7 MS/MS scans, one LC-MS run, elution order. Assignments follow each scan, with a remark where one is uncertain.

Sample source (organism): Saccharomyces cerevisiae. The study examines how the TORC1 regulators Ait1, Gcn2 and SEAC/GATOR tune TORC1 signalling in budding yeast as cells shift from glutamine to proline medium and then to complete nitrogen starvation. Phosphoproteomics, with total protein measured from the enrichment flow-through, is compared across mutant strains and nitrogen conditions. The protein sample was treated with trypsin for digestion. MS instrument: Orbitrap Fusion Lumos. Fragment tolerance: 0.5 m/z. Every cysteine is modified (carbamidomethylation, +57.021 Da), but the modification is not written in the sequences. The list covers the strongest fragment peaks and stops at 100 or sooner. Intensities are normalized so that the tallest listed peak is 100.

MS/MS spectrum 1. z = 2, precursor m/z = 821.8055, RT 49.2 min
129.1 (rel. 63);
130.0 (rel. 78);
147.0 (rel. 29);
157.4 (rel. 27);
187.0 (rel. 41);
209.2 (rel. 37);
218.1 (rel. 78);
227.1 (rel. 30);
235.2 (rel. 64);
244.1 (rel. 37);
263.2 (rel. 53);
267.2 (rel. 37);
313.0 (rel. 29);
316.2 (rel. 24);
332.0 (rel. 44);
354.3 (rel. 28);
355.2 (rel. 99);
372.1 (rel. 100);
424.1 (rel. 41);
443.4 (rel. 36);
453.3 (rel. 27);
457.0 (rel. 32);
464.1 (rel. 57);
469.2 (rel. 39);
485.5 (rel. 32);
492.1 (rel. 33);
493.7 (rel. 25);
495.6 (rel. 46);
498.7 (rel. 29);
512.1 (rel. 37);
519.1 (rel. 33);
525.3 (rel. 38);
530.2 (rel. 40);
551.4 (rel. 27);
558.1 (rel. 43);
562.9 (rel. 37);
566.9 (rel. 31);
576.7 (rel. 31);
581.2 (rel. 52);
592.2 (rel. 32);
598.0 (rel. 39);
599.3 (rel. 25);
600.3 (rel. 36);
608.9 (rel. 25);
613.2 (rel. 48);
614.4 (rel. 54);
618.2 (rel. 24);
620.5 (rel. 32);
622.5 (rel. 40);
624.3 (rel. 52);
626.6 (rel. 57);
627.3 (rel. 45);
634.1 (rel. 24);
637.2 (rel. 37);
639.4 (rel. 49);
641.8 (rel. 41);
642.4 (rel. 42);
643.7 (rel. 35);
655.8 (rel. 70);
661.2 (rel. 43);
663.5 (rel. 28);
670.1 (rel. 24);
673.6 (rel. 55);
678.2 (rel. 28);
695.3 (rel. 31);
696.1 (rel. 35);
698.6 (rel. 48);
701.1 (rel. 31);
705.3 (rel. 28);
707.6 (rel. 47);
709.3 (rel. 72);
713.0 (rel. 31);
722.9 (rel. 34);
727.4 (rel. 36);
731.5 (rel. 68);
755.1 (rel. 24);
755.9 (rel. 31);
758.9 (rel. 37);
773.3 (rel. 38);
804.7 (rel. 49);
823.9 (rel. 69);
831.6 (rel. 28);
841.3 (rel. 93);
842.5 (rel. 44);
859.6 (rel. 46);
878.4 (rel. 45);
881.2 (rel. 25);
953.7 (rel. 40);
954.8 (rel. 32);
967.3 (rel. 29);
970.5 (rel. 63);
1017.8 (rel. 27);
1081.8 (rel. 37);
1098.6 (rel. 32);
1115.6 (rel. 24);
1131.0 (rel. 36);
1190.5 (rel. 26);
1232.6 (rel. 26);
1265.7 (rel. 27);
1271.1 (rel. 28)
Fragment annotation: y2 at 218.1 | y3 at 355.2 | y6 at 727.4 | y7 at 841.3 | y8 at 970.5 | y9 at 1098.6 | b2 at 263.2 | y1-18 at 129.1 | b10-98 at 1190.5 | precursor-98^2 at 773.3 | y7 isotope at 842.5
Proposed peptides:
  MMS[Phospho]DQENENEHAK (0.99)
Chemical formula: C60H96N19O29PS2
Explained intensity: 15%
From protein: Vacuolar protein sorting-associated protein 75 (VPS75, P53853)
Precursor neutral mass: 1641.596 Da

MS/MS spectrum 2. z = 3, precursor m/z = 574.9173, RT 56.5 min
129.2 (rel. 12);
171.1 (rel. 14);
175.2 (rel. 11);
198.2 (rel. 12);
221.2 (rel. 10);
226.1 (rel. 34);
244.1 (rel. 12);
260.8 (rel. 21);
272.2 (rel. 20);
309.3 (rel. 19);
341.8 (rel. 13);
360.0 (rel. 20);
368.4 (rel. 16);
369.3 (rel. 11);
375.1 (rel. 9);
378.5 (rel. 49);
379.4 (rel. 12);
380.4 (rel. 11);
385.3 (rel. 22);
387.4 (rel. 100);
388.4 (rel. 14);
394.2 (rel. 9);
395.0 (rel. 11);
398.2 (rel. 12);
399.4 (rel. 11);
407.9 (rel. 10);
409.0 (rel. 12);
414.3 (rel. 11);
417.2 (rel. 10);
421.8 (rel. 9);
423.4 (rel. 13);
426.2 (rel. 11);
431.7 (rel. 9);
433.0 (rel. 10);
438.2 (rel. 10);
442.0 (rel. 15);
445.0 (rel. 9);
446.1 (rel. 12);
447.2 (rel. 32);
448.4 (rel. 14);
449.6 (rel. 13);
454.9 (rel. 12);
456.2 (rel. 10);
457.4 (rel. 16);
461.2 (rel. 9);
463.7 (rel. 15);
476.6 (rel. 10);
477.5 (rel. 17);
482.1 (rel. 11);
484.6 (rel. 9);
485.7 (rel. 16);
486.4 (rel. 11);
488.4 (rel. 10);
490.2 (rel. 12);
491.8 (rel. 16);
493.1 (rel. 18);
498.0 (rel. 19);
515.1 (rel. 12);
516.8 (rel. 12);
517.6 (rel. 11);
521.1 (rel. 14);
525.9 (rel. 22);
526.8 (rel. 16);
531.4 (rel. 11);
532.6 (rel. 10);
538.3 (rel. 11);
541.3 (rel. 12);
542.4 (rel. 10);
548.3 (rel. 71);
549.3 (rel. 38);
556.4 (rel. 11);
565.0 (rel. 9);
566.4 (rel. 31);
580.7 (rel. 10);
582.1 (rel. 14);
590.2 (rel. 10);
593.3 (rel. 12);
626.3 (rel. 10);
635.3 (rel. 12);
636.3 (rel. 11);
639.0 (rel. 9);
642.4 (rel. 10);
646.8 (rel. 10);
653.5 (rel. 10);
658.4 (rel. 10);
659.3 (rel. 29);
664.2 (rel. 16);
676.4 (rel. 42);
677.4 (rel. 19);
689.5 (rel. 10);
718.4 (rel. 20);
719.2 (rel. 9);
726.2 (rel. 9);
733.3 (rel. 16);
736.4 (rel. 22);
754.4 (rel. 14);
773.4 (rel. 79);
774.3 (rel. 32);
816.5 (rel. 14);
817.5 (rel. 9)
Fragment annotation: y1 at 175.2 | y4 at 447.2 | y5 at 548.3 | y6 at 676.4 | y7 at 773.4 | y7^2 at 387.4 | b2 at 244.1 | b7^2 at 385.3 | b11^2 at 639.0 | y6-18 at 658.4 | b2-18 at 226.1 | b4-98 at 426.2 | b5-18 at 593.3 | y6 isotope at 677.4 | y7 isotope at 774.3
Proposed peptides:
  SRIS[Phospho]SAST[Phospho]PQTSQGR (0.30)
  S[Phospho]RISSAST[Phospho]PQTSQGR (0.20)
  SRIS[Phospho]S[Phospho]ASTPQTSQGR (0.15)
  S[Phospho]RISS[Phospho]ASTPQTSQGR (0.10)
The site of the modification is ambiguous.
Precursor neutral mass: 1721.730 Da

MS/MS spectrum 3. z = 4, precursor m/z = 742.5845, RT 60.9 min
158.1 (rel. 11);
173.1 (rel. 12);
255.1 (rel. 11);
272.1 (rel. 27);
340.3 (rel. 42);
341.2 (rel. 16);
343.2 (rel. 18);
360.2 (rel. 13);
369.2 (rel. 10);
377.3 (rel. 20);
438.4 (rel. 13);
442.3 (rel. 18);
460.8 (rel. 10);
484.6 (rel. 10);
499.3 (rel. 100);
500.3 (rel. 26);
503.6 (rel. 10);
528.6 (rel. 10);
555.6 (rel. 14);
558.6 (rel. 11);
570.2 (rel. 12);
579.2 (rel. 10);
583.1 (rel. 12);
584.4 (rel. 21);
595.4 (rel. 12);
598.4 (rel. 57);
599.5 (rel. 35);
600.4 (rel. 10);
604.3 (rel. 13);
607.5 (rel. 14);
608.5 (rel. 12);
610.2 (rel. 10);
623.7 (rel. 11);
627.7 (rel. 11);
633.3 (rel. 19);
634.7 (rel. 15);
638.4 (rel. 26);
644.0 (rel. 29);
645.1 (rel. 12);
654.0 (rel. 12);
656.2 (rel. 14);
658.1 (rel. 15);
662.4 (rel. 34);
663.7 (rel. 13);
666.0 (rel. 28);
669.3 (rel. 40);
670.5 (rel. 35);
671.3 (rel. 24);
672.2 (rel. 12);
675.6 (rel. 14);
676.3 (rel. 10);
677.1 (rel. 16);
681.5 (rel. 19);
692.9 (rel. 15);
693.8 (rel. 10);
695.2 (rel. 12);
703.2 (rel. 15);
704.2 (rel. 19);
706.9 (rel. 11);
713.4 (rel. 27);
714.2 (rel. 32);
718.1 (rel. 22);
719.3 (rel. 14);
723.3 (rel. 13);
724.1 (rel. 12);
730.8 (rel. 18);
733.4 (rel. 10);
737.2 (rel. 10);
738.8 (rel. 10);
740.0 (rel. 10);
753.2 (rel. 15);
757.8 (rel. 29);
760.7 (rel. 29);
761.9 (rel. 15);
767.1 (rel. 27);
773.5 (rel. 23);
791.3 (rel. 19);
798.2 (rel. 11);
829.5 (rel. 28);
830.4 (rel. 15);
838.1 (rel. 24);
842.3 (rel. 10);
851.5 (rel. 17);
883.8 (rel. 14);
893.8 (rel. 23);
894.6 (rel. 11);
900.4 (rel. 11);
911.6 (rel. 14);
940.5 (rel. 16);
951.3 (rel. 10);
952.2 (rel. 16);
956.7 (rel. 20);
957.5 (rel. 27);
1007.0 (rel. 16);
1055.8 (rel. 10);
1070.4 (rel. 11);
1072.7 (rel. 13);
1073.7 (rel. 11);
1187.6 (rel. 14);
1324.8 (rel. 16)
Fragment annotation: y2 at 272.1 | y3 at 343.2 | y4 at 442.3 | y5 at 499.3 | y6 at 598.4 | y7 at 669.3 | y8 at 829.5 | y9 at 957.5 | y11 at 1187.6 | y1-17 at 158.1 | y2-17 at 255.1 | y9-17 at 940.5 | b4-98 at 340.3 | b6-18 at 604.3 | b8-98^2 at 377.3 | y5 isotope at 500.3 | y8 isotope at 830.4
Proposed peptides:
  RGGS[Phospho]PSNDSQVQHNVHDDQCAVGVAPR (0.95)
Chemical formula: C115H184N43O46PS
Explained intensity: 27%
From protein: Transcriptional regulatory protein UME6 (UME6, P39001)
Precursor neutral mass: 2966.309 Da

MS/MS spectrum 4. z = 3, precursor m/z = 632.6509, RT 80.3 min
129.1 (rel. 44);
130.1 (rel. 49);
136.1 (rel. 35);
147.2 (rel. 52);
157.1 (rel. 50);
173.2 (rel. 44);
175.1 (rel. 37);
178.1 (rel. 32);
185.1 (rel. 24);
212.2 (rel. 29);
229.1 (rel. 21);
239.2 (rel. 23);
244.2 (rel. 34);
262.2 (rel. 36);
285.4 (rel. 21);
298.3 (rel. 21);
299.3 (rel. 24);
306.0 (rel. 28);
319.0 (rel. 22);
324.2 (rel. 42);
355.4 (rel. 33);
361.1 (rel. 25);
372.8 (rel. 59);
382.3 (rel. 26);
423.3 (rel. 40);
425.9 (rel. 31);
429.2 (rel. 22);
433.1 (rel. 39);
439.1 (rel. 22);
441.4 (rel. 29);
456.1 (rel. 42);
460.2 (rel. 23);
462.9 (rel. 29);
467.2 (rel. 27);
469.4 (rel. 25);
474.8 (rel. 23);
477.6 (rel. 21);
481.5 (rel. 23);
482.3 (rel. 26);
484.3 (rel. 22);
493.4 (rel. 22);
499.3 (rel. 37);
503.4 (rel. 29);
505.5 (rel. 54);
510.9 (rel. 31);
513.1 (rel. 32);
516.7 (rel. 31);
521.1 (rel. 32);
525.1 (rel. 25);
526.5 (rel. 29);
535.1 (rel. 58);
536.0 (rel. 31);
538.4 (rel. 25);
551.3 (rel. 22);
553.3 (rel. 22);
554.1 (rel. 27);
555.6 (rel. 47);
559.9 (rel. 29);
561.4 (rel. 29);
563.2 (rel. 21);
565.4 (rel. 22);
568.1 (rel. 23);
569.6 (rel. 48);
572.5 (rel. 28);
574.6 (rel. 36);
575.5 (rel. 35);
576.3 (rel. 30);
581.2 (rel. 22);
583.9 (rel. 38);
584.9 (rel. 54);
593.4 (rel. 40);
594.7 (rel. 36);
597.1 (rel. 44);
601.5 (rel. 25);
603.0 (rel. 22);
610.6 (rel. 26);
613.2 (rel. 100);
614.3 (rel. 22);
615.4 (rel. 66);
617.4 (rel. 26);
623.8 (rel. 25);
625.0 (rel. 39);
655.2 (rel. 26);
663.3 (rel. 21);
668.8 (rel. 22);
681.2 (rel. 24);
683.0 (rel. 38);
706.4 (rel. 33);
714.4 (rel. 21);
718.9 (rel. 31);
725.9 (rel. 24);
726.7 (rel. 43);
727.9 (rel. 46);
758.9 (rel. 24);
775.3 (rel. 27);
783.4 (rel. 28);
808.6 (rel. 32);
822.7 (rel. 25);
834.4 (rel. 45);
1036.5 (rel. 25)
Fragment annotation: y1 at 175.1 | y3 at 372.8 | y5 at 597.1 | y8^2 at 441.4 | b2^2 at 129.1 | b4 at 484.3 | b11^2 at 593.4 | y6-98 at 613.2 | b5^2 or y5^2 at 299.3 | y6-98 isotope at 614.3
Proposed peptides:
  KQINLESTTGLNGS[Phospho]PTR (0.80)
  KQINLESTT[Phospho]GLNGSPTR (0.05)
  KQINLEST[Phospho]TGLNGSPTR (0.05)
The site of the modification is ambiguous.
From protein: Protein SFI1 (SFI1, Q12369)
Precursor neutral mass: 1894.931 Da

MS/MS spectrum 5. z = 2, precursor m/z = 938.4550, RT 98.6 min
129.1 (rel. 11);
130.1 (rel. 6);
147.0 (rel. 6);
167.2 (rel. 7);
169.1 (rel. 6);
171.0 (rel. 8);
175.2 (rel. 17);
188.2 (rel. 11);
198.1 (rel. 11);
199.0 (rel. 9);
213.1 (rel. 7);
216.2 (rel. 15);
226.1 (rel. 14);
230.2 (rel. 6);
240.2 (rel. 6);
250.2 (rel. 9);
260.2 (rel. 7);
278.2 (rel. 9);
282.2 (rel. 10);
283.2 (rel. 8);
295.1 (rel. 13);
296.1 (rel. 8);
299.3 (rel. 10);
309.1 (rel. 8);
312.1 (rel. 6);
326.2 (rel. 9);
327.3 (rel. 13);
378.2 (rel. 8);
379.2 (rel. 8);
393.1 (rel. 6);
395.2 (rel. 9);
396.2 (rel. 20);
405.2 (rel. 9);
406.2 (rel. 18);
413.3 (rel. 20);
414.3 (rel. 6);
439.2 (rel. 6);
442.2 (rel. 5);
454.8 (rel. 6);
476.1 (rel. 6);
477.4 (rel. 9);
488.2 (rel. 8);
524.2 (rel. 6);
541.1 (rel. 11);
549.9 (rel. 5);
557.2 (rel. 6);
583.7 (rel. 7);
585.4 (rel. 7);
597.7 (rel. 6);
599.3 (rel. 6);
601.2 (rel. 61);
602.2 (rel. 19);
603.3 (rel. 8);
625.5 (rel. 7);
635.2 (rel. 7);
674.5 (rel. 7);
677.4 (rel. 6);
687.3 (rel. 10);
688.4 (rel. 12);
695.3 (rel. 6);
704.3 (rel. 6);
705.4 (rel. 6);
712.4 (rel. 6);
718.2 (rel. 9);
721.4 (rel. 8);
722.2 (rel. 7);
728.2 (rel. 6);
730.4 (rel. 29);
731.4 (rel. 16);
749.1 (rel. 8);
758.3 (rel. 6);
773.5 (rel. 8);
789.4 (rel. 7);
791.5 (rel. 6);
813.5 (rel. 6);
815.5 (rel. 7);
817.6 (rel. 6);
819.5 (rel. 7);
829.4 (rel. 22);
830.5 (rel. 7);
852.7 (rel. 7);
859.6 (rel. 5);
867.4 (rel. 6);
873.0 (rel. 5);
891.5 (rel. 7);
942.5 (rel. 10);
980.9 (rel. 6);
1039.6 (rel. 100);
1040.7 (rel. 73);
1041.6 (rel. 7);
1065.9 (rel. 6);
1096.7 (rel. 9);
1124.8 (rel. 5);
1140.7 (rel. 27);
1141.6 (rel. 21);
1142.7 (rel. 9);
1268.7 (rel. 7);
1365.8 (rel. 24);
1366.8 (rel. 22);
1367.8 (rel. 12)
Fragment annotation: y1 at 175.2 | y3 at 405.2 | y5 at 601.2 | y6 at 730.4 | y7 at 829.4 | y8 at 942.5 | y9 at 1039.6 | y10 at 1140.7 | y11 at 1268.7 | y12 at 1365.8 | b2 at 216.2 | y6-18 at 712.4 | b2-18 at 198.1 | b3-18 at 326.2 | b4-98 at 413.3 | b6-18 at 718.2 | a2 at 188.2 | b4-98 isotope at 414.3 | y5 isotope at 602.2 | y6 isotope at 731.4 | y7 isotope at 830.5 | y9 isotope at 1040.7 | y10 isotope at 1141.6 | y12 isotope at 1366.8
Proposed peptides:
  NTQS[Phospho]PQTPLVEPVTER (0.95)
Chemical formula: C76H127N22O31P
Explained intensity: 48%
From protein: Pre-mRNA-splicing factor SNU114 (SNU114, P36048)
Precursor neutral mass: 1874.895 Da

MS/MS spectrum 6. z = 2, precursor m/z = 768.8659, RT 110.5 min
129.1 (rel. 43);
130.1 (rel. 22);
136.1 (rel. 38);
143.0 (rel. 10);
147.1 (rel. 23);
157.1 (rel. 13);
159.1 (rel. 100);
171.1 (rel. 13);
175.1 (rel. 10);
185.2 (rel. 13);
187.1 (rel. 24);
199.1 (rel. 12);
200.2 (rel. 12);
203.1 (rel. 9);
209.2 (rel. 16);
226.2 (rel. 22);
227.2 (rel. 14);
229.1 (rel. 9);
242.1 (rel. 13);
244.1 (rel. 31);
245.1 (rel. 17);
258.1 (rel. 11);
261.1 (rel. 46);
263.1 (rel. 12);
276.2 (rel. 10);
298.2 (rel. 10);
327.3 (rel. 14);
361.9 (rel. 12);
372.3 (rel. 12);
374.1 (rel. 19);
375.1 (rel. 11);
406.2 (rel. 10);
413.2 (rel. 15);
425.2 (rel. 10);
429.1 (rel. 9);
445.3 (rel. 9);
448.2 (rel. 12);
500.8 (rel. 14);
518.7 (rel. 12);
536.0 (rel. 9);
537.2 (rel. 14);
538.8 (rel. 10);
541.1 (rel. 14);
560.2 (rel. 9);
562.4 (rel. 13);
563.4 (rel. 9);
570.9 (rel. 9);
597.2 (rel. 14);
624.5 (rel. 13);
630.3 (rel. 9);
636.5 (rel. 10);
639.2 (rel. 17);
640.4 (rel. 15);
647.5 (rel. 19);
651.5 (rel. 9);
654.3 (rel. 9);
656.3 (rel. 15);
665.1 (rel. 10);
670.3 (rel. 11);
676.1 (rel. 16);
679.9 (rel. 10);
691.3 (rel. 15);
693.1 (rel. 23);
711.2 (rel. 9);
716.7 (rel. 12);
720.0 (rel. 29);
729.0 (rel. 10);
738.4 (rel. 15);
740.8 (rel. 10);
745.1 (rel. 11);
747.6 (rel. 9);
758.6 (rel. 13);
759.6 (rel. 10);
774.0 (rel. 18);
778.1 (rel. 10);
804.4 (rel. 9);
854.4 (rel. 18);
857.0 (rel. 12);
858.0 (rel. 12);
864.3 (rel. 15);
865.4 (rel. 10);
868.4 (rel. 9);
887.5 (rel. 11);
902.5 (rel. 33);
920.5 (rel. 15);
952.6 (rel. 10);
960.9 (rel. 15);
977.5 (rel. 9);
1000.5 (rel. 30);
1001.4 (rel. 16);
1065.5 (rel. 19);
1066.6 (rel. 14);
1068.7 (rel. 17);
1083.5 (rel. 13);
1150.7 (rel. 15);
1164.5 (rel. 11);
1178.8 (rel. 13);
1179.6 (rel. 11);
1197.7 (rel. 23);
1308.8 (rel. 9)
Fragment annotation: y1 at 147.1 | y2 at 261.1 | y3 at 374.1 | y4 at 537.2 | b2 at 244.1 | b3 at 425.2 | b5 at 639.2 | b6 at 738.4 | y1-18 at 129.1 | b5-98 at 541.1 | b8-98 at 902.5 | b9-98 at 1065.5 | precursor-98^2 at 720.0 | immonium Y at 136.1 | b9-98 isotope at 1066.6
Proposed peptides:
  SRT[Phospho]VDVFDYINK (0.60)
  S[Phospho]RTVDVFDYINK (0.40)
The site of the modification is ambiguous.
From protein: Arf guanine nucleotide exchange factor SYT1 (SYT1, Q06836)
Precursor neutral mass: 1535.717 Da

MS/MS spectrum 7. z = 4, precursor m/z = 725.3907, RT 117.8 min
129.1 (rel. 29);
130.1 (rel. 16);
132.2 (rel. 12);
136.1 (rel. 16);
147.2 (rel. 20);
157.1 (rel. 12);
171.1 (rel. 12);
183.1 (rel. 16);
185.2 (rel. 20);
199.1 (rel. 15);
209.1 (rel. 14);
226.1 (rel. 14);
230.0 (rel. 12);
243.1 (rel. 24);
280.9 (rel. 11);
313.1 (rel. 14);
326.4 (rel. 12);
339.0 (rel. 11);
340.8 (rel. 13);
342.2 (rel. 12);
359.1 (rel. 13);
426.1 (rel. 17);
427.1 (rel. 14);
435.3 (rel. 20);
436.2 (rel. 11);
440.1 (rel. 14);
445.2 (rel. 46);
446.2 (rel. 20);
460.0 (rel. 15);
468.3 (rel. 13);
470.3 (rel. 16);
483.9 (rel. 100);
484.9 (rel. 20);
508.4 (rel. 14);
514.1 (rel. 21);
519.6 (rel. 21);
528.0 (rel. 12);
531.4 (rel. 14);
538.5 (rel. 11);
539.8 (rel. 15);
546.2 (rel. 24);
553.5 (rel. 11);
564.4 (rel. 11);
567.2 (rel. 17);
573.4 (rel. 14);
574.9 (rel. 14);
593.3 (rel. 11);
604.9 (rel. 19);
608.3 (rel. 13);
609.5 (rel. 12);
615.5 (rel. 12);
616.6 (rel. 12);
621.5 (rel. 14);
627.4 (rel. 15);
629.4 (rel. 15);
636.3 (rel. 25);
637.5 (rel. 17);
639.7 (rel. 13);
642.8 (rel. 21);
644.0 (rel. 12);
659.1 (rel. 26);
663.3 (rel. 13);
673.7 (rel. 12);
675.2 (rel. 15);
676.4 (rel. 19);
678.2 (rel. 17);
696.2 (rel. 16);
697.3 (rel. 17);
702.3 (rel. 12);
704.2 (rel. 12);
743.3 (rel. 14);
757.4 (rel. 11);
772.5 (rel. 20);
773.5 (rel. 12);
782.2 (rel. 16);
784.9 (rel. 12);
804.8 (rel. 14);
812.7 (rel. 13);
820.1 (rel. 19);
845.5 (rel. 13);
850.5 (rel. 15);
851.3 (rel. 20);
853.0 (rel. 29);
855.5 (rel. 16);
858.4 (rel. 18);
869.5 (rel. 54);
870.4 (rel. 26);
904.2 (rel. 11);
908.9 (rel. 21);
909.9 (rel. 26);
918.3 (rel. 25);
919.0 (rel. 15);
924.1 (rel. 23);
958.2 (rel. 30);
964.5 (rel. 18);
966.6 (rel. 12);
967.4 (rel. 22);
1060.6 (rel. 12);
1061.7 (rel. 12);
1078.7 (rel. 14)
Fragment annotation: y1 at 147.2 | y5 at 445.2 | y6 at 546.2 | y8 at 772.5 | y9 at 869.5 | y10^2 at 483.9 | y1-18 at 129.1 | b2-18 at 226.1 | b3-98 at 313.1 | b3-98^2 at 157.1 | b7-98 at 757.4 | y10 or b18-98^2 at 966.6 | y8 isotope at 773.5 | y9 isotope at 870.4
Proposed peptides:
  KDS[Phospho]PSFLPGQQRPTIISPPILTPGGSK (0.65)
  KDSPSFLPGQQRPTIIS[Phospho]PPILTPGGSK (0.25)
The site of the modification is ambiguous.
From protein: CRE-binding bZIP protein SKO1 (SKO1, Q02100)
Precursor neutral mass: 2897.534 Da